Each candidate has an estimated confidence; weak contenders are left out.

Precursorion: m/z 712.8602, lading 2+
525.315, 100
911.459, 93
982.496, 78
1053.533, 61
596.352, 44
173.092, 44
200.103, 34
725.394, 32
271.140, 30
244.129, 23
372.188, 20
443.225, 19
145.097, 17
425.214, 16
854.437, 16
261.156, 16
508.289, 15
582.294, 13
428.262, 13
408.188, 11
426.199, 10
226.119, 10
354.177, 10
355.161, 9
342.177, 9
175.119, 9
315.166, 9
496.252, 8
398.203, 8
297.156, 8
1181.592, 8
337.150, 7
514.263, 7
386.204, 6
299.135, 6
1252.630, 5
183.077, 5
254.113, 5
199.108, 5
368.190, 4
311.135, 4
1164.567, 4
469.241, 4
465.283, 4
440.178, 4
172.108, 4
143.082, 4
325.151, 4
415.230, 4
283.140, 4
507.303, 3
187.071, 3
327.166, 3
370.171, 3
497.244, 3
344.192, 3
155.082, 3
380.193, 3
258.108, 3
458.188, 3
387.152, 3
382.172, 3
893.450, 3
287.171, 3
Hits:
#1 TAAQAAGEEAPPGVR, 99%
Elemental formula: C59H97N19O22; Calculated mass: 1423.7056 Da; Precursor error: +0.2 ppm; Intensity explained: 85%; Precursor neutral mass: 1423.706 Da; Order not shown by the fragments: T1-A2, P12-V14
Peak identities:
143.082 → internal-AA
145.097 → a2+
155.082 → b2-H2O+
172.108 → internal-AQ-CO
173.092 → b2+
175.119 → y1+
187.071 → internal-GE
200.103 → internal-AQ
226.119 → b3-H2O+
244.129 → b3+
258.108 → internal-AGE
271.140 → internal-AAQ
342.177 → internal-AAQA
344.192 → a4+
354.177 → b4-H2O+
355.161 → b4-NH3+
372.188 → b4+
387.152 → internal-AGEE
415.230 → a5+
425.214 → b5-H2O+
426.199 → b5-NH3+
428.262 → y4+
443.225 → b5+
496.252 → b6-H2O+
508.289 → y5-NH3+
514.263 → b6+
525.315 → y5+
582.294 → y12-H2O++
596.352 → y6+
725.394 → y7+
854.437 → y8+
893.450 → y9-H2O+
911.459 → y9+
982.496 → y10+
1053.533 → y11+
1164.567 → y12-NH3+
1181.592 → y12+
1252.630 → y13+

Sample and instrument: Peptides were fragmented with HCD. The sample consists of synthetic peptides.